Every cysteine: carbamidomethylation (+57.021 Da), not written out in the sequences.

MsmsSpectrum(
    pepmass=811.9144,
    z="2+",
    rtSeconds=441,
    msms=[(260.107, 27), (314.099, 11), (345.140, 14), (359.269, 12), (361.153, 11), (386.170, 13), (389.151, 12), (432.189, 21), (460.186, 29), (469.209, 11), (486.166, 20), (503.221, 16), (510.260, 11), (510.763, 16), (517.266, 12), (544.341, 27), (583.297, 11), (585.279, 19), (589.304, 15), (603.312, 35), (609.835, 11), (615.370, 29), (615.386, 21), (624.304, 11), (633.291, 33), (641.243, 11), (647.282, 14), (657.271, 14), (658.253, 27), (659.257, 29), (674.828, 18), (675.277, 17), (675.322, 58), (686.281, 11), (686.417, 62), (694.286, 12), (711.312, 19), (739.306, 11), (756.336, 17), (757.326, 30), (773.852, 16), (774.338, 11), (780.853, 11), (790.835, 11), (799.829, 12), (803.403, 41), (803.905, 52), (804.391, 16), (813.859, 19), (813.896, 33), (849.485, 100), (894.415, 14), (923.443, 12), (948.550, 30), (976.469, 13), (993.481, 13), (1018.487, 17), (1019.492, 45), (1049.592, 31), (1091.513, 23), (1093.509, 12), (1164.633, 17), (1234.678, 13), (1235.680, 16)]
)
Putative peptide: GMAEANTVYAANAVLK
Match confidence: secure, 99%
Calculated monoisotopic mass: 1621.8134 Da | Precursor error: +0.5 ppm | Intensity explained: 47% | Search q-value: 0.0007
Matched peaks: 359.27 = y3, 544.34 = y5, 615.39 = y6, 686.42 = y7, 849.49 = y8, 948.55 = y9, 1049.59 = y10, 1234.68 = y12, 260.11 = b3, 389.15 = b4, 460.19 = b5, 675.28 = b7, 774.34 = b8, 657.27 = b7-H2O, 658.25 = b7-NH3, 756.34 = b8-H2O, 757.33 = b8-NH3, 361.15 = a4, 432.19 = a5, 647.28 = a7, 803.40 = precursor-NH3 2+, 386.17 = internal AEAN, 803.91 = precursor-NH3 2+ iso1, 1235.68 = y12 iso1

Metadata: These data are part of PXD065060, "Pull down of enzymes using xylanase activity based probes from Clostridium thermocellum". The material is from Acetivibrio thermocellus DSM 2360. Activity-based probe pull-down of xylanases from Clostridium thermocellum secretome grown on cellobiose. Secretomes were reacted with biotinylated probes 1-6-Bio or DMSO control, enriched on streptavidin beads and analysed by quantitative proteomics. Recorded for this sample: strain: DSM 2360; material: secretome; medium: MTC medium with cellobiose. Protease: trypsin. The measurements were made on timsTOF HT.